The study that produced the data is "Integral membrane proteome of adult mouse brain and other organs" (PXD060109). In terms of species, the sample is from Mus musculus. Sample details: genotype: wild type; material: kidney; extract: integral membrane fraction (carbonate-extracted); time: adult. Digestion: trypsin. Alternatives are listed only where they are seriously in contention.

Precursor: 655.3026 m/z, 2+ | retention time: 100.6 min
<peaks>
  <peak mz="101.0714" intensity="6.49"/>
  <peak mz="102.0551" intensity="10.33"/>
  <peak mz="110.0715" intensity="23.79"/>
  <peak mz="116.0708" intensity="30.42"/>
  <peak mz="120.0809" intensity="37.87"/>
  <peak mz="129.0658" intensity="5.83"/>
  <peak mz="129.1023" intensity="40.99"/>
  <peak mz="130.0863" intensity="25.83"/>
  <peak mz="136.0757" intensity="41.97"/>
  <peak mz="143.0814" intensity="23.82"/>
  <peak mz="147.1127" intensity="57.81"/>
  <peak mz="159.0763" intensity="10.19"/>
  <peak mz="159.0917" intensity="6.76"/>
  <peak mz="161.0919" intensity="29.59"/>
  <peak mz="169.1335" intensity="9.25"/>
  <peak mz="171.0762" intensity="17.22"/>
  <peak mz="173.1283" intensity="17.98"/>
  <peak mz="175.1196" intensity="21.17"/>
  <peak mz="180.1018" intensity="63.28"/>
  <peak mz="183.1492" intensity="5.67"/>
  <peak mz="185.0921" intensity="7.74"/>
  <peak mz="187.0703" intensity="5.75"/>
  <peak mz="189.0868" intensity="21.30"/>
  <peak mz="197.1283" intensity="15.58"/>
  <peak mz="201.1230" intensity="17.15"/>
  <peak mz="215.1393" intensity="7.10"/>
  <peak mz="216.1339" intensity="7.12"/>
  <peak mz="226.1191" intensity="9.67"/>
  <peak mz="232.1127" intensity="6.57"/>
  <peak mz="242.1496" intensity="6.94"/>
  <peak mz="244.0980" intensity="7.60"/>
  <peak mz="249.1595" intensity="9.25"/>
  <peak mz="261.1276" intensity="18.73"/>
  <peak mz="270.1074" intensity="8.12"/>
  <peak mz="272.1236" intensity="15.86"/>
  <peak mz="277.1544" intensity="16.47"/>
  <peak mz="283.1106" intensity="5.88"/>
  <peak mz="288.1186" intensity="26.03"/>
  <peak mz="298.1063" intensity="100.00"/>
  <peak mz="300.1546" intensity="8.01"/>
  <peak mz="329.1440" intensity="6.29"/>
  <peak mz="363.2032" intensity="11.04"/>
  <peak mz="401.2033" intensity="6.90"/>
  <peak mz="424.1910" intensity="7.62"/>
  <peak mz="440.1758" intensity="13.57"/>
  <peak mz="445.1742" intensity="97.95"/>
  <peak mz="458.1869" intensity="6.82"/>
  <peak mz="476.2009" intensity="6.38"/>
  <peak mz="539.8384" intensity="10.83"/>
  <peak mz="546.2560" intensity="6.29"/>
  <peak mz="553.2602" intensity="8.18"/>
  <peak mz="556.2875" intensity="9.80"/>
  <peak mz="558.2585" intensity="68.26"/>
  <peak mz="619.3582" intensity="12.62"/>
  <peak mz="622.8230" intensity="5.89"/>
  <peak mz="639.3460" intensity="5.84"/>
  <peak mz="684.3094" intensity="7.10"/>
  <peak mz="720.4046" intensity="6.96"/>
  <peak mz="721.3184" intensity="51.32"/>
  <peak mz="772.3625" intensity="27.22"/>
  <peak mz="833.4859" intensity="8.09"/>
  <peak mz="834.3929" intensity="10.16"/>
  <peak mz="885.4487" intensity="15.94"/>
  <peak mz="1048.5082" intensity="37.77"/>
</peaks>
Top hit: STTGEIYLFC[Trioxidation]K (90%)
Modified residues: trioxidation on C10 | Calculated monoisotopic mass: 1308.5908 Da | Share of listed intensity explained: 58% | Bonds covered: 7 of 10 | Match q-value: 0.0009 | Observed mass: 1308.591 Da | Order not shown by the fragments: S1-T2, T3-E5
What each peak is:
* 102.06 = imm. E
* 120.08 = imm. F
* 129.10 = y1-18
* 130.09 = y1-17
* 136.08 = imm. Y
* 147.11 = y1
* 159.08 = internal TG
* 161.09 = a2
* 171.08 = b2-18
* 187.07 = internal GE
* 189.09 = b2
* 249.16 = internal IY-28
* 270.11 = internal TGE-18
* 272.12 = b3-18
* 277.15 = internal IY
* 288.12 = internal TGE
* 298.11 = y2
* 300.15 = internal GEI
* 329.14 = b4-18
* 401.20 = internal TGEI
* 445.17 = y3
* 458.19 = b5-18
* 476.20 = b5
* 558.26 = y4
* 721.32 = y5